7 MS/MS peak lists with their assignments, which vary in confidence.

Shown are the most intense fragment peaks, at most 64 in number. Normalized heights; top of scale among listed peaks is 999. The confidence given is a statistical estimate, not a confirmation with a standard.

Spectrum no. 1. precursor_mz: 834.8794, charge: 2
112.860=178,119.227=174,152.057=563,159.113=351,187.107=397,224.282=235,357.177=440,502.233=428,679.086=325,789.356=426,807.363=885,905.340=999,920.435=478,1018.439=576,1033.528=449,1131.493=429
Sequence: SVTSYLIGSS[+79.9663]FDGQK
How sure: tentative
Close rivals: SVTSYLIGS[+79.9663]SFDGQK [speculative]
Source protein: Septin-type G domain-containing protein (A0A913WNY5)
Ion assignments under the best match: y8 = 905.340, y9 = 1018.439, y10 = 1131.493, b2 = 187.107, y8-H3PO4 = 807.363, y9-H3PO4 = 920.435, y10-H3PO4 = 1033.528, b4-H2O = 357.177, a2 = 159.113

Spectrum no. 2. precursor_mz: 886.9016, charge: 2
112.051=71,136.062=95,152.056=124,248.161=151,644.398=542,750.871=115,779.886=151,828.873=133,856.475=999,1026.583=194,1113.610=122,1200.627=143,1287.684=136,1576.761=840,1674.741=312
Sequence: SSS[+79.9663]GSSSSGLPDPLSVTK
How sure: speculative
Close rivals: SS[+79.9663]SGSSSSGLPDPLSVTK [speculative]; S[+79.9663]SSGSSSSGLPDPLSVTK [speculative]; SSSGS[+79.9663]SSSGLPDPLSVTK [speculative]
Source protein: SAM domain-containing protein (A0A913YAG4)
Ion assignments under the best match: y2 = 248.161, y6 = 644.398, y8 = 856.475, y10 = 1026.583, y11 = 1113.610, y12 = 1200.627, y13 = 1287.684, y16-H3PO4(2+) = 750.871

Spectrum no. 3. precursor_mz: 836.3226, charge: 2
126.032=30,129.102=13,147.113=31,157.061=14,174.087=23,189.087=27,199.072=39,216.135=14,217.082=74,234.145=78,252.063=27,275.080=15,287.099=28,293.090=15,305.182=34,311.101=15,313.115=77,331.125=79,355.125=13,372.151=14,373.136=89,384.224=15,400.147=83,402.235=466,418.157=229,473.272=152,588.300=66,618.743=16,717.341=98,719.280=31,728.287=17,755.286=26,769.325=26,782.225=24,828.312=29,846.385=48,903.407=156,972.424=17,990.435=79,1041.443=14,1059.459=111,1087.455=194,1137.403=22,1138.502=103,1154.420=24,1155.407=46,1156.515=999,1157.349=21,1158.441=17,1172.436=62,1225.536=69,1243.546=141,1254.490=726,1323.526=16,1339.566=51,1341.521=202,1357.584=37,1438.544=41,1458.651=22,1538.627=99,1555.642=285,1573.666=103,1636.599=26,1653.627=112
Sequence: DTNSPS[+79.9663]SGEEDAPASK
How sure: good
Close rivals: -
Calculated mass: 1670.6309 Da; Source protein: b(0,+)-type amino acid transporter 1 (A0A913WU34)
Ion assignments: y1 = 147.113, y2 = 234.145, y3 = 305.182, y4 = 402.235, y5 = 473.272, y6 = 588.300, y7 = 717.341, y8 = 846.385, y9 = 903.407, y10 = 990.435, y12 = 1254.490, y13 = 1341.521, y14(2+) = 728.287, b2 = 217.082, b3 = 331.125, b4 = 418.157, y1-H2O = 129.102, y2-H2O = 216.135, y4-H2O = 384.224, y10-H2O = 972.424, y11-H3PO4 = 1059.459, y12-H3PO4 = 1156.515, y12-H2O(2+) = 618.743, y13-H3PO4 = 1243.546, y14-H3PO4 = 1357.584, y14-NH3 = 1438.544, y14-H2O(2+) = 719.280, b2-H2O = 199.072, b3-H2O = 313.115, b4-H2O = 400.147, b12-H3PO4 = 1172.436, a2 = 189.087

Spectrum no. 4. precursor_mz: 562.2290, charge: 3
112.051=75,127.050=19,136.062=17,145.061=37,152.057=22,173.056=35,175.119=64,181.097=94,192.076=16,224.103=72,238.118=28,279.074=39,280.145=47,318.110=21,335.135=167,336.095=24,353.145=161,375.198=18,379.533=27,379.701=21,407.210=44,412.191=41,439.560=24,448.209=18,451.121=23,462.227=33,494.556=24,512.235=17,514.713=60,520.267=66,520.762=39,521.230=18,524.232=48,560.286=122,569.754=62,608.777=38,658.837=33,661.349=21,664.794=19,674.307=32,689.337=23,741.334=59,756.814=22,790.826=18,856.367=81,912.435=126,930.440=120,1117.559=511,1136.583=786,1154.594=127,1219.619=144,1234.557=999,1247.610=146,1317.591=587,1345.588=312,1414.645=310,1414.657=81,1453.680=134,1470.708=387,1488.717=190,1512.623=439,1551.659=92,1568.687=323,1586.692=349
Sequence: DGPT[+79.9663]PPRSGT[+79.9663]PSAER
How sure: fair
Close rivals: DGPT[+79.9663]PPRS[+79.9663]GTPSAER [speculative]
Source protein: UBR-type domain-containing protein (A0A913YR09)
Ion assignments under the best match: y1 = 175.119, y3 = 375.198, y4 = 462.227, y5(2+) = 280.145, y11 = 1234.557, y13 = 1512.623, y13(2+) = 756.814, b2 = 173.056, b4 = 451.121, y10-H3PO4(2+) = 520.267, y11-H3PO4 = 1136.583, y11-H2O(2+) = 608.777, y12-H3PO4 = 1317.591, y13-H3PO4 = 1414.645, b4-H3PO4 = 353.145, b10-H3PO4(2+) = 514.713, a2 = 145.061, internal-PT[+79.9663] = 279.074, internal-GPT[+79.9663] = 336.095

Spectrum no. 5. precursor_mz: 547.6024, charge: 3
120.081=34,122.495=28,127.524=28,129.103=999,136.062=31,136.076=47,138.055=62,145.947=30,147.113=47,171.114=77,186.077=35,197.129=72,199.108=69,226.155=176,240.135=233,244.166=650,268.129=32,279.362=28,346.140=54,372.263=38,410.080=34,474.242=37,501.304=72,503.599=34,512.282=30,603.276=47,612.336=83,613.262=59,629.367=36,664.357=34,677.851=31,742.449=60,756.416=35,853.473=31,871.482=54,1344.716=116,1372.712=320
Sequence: TPS[+79.9663]FEKEIQEKPK
How sure: good
Close rivals: -
Calculated mass: 1639.7859 Da
Ion assignments: y1 = 147.113, y2 = 244.166, y3 = 372.263, y4 = 501.304, y5 = 629.367, y6 = 742.449, y7 = 871.482, b2 = 199.108, y1-H2O = 129.103, y2-H2O = 226.155, y5-NH3 = 612.336, y7-H2O = 853.473, y11-H3PO4 = 1344.716, b3-H3PO4 = 268.129, a2 = 171.114, imm. F = 120.081

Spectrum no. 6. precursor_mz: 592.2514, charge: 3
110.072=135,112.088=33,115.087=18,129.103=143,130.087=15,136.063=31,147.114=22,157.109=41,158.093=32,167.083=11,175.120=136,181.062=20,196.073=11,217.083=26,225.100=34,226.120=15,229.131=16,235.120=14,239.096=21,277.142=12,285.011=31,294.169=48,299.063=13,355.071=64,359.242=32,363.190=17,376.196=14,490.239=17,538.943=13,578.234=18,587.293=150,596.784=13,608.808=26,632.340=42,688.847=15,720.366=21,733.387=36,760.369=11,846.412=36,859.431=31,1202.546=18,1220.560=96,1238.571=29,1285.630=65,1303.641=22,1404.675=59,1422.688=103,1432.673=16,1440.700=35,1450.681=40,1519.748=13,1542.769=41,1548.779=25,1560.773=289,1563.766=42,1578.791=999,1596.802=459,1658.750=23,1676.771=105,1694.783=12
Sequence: RHS[+79.9663]SNRGS[+79.9663]TGSEIAR
How sure: fair
Close rivals: -
Ion assignments: y1 = 175.120, y3 = 359.242, y6 = 632.340, y7 = 733.387, b2 = 294.169, y1-H2O = 157.109, y1-NH3 = 158.093, y2-NH3 = 229.131, y9-H3PO4 = 859.431, y12-H3PO4(2+) = 608.808, b2-NH3 = 277.142, b3-H3PO4 = 363.190, b6-H3PO4 = 720.366, imm. H = 110.072, imm. R-NH3 = 112.088

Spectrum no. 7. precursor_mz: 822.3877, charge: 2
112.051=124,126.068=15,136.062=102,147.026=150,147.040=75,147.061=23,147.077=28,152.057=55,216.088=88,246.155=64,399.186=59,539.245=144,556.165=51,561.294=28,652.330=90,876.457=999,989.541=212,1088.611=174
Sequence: ASS[+79.9663]TEVIPAFSLDAR
How sure: tentative
Close rivals: AS[+79.9663]STEVIPAFSLDAR [speculative]; ASST[+79.9663]EVIPAFSLDAR [speculative]
Ion assignments under the best match: y2 = 246.155, y5 = 561.294, y8 = 876.457, y9 = 989.541, y10 = 1088.611, b5 = 556.165

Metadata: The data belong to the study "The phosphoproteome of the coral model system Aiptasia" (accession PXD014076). Biological source: Exaiptasia diaphana. Phosphoproteomics of the sea anemone Aiptasia comparing aposymbiotic (symbiont-free) and symbiotic anemones. The peptides come from proteins digested with trypsin. Fragments with a clear isotope pattern were recalculated as singly charged ions.